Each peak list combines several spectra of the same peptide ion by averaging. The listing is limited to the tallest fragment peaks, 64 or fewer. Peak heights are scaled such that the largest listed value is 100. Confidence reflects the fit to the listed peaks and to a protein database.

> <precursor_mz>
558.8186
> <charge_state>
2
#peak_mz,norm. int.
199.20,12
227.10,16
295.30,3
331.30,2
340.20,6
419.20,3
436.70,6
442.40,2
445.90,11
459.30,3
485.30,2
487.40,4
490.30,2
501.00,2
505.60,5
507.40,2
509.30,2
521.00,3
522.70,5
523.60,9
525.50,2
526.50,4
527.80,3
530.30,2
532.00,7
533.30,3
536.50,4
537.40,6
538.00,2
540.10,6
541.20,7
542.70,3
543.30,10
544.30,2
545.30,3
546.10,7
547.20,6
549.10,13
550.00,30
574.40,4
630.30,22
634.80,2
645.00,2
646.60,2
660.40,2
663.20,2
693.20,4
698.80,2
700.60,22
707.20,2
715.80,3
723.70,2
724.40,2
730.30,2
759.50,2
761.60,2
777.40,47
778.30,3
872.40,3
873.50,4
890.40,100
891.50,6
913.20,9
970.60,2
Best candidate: LIIFSPDSPK
Probability: 99%
Explained intensity: 59%
Bonds covered: 4 of 9
Source protein: U3 small nucleolar RNA-associated protein 17 (utp17, O13878)
Position in protein: 665-674
Protein's organism: Schizosaccharomyces pombe
Residues whose order the peaks leave open: P6-K10
Marked peaks:
543.30: y5
630.30: y6 +S
777.40: y7 +F
890.40: y8 +I
445.90: y8++
227.10: b2 +LI
340.20: b3 +I
487.40: b4 +F
574.40: b5 +S
872.40: y8-H2O
199.20: a2
459.30: a4
550.00: precursor-H2O++
544.30: y5 isotope
778.30: y7 isotope
891.50: y8 isotope

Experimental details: Organism of origin: Schizosaccharomyces pombe. Acquired with CID fragmentation. Expect fragment mass errors of up to 0.5 m/z.